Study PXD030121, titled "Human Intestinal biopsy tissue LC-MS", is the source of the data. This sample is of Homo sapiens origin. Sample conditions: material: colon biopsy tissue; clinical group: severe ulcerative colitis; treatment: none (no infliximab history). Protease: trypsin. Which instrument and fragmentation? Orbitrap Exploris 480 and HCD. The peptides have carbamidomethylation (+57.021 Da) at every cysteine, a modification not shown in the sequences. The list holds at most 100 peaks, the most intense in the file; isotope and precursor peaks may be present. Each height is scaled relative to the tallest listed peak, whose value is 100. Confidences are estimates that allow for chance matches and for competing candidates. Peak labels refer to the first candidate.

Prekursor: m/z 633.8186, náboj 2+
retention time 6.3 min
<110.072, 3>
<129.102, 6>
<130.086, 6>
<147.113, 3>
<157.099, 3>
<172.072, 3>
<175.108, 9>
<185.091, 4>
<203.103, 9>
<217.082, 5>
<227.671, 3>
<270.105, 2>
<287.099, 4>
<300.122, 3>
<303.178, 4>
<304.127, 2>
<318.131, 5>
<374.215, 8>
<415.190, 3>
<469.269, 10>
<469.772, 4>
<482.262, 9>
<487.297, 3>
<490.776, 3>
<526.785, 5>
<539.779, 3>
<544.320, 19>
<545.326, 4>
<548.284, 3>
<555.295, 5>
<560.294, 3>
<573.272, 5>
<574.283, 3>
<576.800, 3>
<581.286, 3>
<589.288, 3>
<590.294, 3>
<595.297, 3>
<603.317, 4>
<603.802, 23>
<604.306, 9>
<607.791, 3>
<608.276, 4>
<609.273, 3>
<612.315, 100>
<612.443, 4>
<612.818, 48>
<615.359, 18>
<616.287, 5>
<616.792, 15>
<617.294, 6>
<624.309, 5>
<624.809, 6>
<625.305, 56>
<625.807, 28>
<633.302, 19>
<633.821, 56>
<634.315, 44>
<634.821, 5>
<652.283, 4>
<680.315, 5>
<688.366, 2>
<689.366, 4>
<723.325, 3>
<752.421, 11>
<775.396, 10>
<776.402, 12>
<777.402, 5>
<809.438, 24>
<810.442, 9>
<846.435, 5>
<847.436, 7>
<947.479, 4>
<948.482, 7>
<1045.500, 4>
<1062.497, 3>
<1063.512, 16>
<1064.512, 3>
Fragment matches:
| m/z | ion |
|---|---|
| 110.072 | imm. H |
| 172.072 | b2 |
| 287.099 | b3 |
| 303.178 | y3 |
| 318.131 | b6-NH3²⁺ |
| 374.215 | y4 |
| 482.262 | y10-NH3²⁺ |
| 487.297 | y5 |
| 490.776 | y10²⁺ |
| 539.779 | y11-NH3²⁺ |
| 544.320 | y6 |
| 545.326 | y6 iso1 |
| 548.284 | y11²⁺ |
| 576.800 | y12²⁺ |
| 615.359 | y7 |
| 624.809 | precursor-H2O²⁺ |
| 625.305 | precursor-NH3²⁺ |
| 625.807 | precursor-NH3²⁺ iso1 |
| 633.821 | precursor²⁺ |
| 652.283 | b6 |
| 723.325 | b7 |
| 752.421 | y8 |
| 809.438 | y9 |
| 810.442 | y9 iso1 |
Suggested sequence: NGDK[Carbamyl]GHAGLAGAR (confidence 90%)
Formula: C50H83N21O18
Precursor error: +0.1 ppm
Cleavages seen: 10 of 12
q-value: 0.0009
From protein: Collagen alpha-2(I) chain (COL1A2, P08123)
Residues whose order the peaks leave open: G11-R13